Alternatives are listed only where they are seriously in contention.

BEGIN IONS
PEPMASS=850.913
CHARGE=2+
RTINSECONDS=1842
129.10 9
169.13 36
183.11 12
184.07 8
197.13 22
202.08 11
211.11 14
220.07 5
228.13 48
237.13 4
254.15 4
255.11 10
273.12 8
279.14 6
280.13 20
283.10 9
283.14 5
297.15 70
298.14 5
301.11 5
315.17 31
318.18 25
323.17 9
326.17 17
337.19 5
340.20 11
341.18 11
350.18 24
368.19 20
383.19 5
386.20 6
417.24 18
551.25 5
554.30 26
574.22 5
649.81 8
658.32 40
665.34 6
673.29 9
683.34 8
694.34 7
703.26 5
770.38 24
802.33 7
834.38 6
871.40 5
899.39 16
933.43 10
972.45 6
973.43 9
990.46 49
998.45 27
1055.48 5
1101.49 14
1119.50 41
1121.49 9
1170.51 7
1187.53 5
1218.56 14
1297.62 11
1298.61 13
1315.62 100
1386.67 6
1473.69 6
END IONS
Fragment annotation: 318.18 -> y3+ +GNK | 417.24 -> y4+ +V | 554.30 -> y5+ +H | 683.34 -> y6+ +E | 770.38 -> y7+ +S | 933.43 -> y8+ +Y | 990.46 -> y9+ +G | 1119.50 -> y10+ +E | 1218.56 -> y11+ +V | 1315.62 -> y12+ +P | 658.32 -> y12++ | 1386.67 -> y13+ +A | 1473.69 -> y14+ +S | 228.13 -> b2+ +LN | 315.17 -> b3+ +S | 386.20 -> b4+ +A | 129.10 -> y1-H2O+ | 665.34 -> y6-H2O+ | 972.45 -> y9-H2O+ | 973.43 -> y9-NH3+ | 1101.49 -> y10-H2O+ | 551.25 -> y10-H2O++ | 1297.62 -> y12-H2O+ | 1298.61 -> y12-NH3+ | 649.81 -> y12-NH3++ | 211.11 -> b2-NH3+ | 297.15 -> b3-H2O+ | 298.14 -> b3-NH3+ | 368.19 -> b4-H2O+ | 694.34 -> b7-NH3+ | 169.13 -> int(PV-CO) | 184.07 -> int(NS-H2O) | 197.13 -> int(PV) | 202.08 -> int(NS) | 237.13 -> int(HV) | 255.11 -> int(NSA-H2O) | 273.12 -> int(NSA) | 326.17 -> int(PVE) | 383.19 -> int(PVEG)
Candidate peptides: {"LNSAPVEGYSEHVGNK": "secure, 99%"}
PTMs: none
Molecular formula: C73H113N21O26
Theoretical neutral mass: 1699.8166 Da

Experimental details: The biological source of the sample is Homo sapiens. The enzyme used for digestion was trypsin. These are HCD spectra.